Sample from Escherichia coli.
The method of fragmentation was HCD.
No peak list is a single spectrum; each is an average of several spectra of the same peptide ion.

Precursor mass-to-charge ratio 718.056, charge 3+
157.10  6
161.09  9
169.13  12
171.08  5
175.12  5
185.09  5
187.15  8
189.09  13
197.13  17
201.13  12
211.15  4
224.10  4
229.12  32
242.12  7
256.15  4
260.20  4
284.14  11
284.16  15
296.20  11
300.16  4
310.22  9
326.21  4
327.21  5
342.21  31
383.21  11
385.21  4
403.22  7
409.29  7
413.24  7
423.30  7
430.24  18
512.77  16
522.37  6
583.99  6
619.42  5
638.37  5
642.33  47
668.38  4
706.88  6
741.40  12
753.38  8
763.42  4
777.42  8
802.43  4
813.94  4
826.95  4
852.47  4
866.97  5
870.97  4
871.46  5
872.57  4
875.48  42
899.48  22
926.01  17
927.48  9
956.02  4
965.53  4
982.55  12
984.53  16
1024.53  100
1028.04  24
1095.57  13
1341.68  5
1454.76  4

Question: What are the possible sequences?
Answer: STLTPVVISNMDEIKELIK plus a sodium ion in place of a proton (+21.982 Da), site not determined, 99%

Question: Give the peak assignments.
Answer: 260.20 (y2); 187.15 (y3^2); 1341.68 (y11); 1454.76 (y12); 777.42 (y13^2); 826.95 (y14^2); 875.48 (y15^2); 926.01 (y16^2); 982.55 (y17^2); 189.09 (b2); 403.22 (b4); 866.97 (y15-17^2); 171.08 (b2-18); 284.16 (b3-18); 385.21 (b4-18); 161.09 (a2); 296.20 (int PVV); 409.29 (int PVVI); 413.24 (int TLTP)

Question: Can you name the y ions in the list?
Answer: y2, y3, y11, y12, y13, y14, y15, y16 and y17.

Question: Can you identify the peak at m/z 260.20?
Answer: The identity of the m/z 260.20 peak is y2: the last 2 residues (IK), charge 1+.